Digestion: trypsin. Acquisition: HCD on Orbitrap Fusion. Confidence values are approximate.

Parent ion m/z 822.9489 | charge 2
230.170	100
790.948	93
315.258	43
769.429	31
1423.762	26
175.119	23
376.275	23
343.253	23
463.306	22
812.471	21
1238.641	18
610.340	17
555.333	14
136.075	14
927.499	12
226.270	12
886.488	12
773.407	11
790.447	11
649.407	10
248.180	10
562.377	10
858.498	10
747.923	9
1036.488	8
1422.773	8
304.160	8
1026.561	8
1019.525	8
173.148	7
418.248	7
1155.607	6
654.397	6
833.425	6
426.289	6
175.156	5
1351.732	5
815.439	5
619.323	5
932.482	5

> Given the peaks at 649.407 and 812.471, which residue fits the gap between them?
Between the peaks lies a gap of 163.064, matching tyrosine (Y), for which the residue mass is 163.063.

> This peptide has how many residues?
Its length is 10 residues.

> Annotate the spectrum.
136.075 -> imm. Y, 230.170 -> whole tag, 315.258 -> a1, 343.253 -> b1, 376.275 -> y1, 426.289 -> b2-CH4SO, 463.306 -> y2, 555.333 -> b3-CH4SO, 562.377 -> y3, 649.407 -> y4, 654.397 -> b4-CH4SO, 769.429 -> b5-CH4SO, 790.948 -> precursor-CH4SO++, 812.471 -> y5, 833.425 -> b5, 927.499 -> y6, 1019.525 -> b7-CH4SO, 1026.561 -> y7, 1155.607 -> y8, 1238.641 -> y9-CH4SO

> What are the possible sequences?
[+229.1629]-IM[+15.9949]EVDYSVSK[+229.1629], 99%

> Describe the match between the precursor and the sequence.
The mass error is -0.8 ppm, as the calculated m/z is 822.9496.

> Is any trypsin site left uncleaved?
Count: 0.

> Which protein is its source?
Insulin-like growth factor 2 mRNA-binding protein 2 (IGF2BP2, Q9Y6M1), residues 68 to 77.

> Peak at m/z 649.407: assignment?
The peak at m/z 649.407 belongs to y4, i.e. the last 4 residues (SVSK), charge 1+.